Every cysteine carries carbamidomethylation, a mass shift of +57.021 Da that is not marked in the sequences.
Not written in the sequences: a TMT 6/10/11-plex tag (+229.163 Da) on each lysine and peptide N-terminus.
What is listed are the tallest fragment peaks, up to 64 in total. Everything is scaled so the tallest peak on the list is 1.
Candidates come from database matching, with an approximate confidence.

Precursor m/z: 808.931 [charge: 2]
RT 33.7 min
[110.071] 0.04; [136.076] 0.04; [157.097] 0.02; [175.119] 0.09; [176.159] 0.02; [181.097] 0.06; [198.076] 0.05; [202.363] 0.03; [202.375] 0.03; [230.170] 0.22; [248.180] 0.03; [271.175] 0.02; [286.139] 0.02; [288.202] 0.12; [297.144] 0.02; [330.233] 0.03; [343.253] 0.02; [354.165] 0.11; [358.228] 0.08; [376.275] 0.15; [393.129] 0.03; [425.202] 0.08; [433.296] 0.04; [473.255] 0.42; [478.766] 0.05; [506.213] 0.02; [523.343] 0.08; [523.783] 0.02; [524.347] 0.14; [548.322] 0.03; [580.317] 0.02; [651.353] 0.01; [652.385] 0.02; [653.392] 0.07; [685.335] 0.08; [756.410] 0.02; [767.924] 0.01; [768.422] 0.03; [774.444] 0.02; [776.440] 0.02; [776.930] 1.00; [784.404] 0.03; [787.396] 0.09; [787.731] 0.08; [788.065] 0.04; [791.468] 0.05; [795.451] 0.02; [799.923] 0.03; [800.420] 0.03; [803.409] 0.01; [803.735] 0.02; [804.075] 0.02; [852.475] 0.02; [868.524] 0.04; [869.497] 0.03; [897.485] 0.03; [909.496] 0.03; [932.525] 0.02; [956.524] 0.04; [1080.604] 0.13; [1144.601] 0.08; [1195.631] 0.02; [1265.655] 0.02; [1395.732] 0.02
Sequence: QDPDVIM[Oxidation]VGEIR (tentative, 55%) or QDPDVLM[Oxidation]VGEIR (tentative, 45%)
Leucine and isoleucine cannot be told apart here.
Observed mass: 1615.847 Da
Labelled peaks for the first candidate:
- y1, 175.119
- intact tag, 230.170
- y2-NH3, 271.175
- internal-VGE, 286.139
- y2, 288.202
- a1, 330.233
- b1, 358.228
- b2, 473.255
- b4, 685.335
- a5, 756.410
- precursor-CH4SO^2, 776.930
- b5, 784.404
- precursor-H2O^2, 799.923
- precursor-NH3^2, 800.420
- y8-CH4SO, 868.524
- a6, 869.497
- b6, 897.485
- y8, 932.525
- y10-CH4SO, 1080.604
- y10, 1144.601
- y11-CH4SO, 1195.631
- b10-CH4SO, 1265.655

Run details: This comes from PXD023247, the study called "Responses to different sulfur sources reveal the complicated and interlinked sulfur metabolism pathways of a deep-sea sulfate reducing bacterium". The sample under study is from Oceanidesulfovibrio marinus. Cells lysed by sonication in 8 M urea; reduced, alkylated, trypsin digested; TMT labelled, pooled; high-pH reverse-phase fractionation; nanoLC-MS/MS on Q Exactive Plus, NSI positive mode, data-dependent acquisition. Conditions of this sample: run type: fraction series; strain: CS1; material: cells. For digestion, trypsin was used. Measured on Q Exactive Plus (HCD).